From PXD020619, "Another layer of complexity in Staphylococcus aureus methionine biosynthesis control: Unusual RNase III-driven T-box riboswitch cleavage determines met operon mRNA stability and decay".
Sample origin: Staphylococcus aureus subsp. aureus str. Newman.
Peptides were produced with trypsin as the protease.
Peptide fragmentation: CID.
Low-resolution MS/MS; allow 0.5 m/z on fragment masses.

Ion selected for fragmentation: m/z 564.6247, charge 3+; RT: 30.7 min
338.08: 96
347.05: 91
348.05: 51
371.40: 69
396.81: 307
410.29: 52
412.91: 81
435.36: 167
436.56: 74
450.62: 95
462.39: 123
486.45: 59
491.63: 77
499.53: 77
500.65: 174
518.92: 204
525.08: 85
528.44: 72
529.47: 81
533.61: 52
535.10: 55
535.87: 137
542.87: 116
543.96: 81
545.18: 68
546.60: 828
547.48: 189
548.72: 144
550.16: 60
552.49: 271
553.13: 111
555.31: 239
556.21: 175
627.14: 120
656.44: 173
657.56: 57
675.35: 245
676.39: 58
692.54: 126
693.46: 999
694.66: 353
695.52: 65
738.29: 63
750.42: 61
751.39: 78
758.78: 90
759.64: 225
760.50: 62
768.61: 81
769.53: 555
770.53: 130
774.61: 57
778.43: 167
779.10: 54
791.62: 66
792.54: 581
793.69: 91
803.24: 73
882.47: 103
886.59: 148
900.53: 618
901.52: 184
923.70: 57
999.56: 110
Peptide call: SSEK[Label:13C(6)15N(2)]TDLMVEESK[Label:13C(6)15N(2)]GK[Label:13C(6)15N(2)]
ID confidence: 99%
Alternatives: none close
Modified residues: a heavy SILAC label on K4, a heavy SILAC label on K13 and a heavy SILAC label on K15
Elemental formula: C50[13C]18H118N12[15N]6O28S
Theoretical neutral mass: 1690.8510 Da
Precursor mass error: +0.8 ppm
Matched intensity: 46%
Bond coverage: 8 of 14
Organism: Staphylococcus aureus
Neutral mass: 1690.852 Da
Residues the ladder does not order: E3-K4, T5-D6, S12-K15
Peak annotations:
| m/z | ion |
|---|---|
| 396.81 | y7++ |
| 435.36 | y4+ |
| 462.39 | y8++ |
| 518.92 | y9++ |
| 627.14 | y11++ |
| 656.44 | b6+ |
| 657.56 | b6+ 13C |
| 693.46 | y6+ |
| 759.64 | y13++ |
| 769.53 | b14++ or b7+ |
| 792.54 | y7+ |
| 793.69 | y7+ 13C |
| 803.24 | y14++ |
| 882.47 | b8-H2O+ |
| 900.53 | b8+ |
| 901.52 | b8+ 13C |
| 923.70 | y8+ |
| 999.56 | b9+ |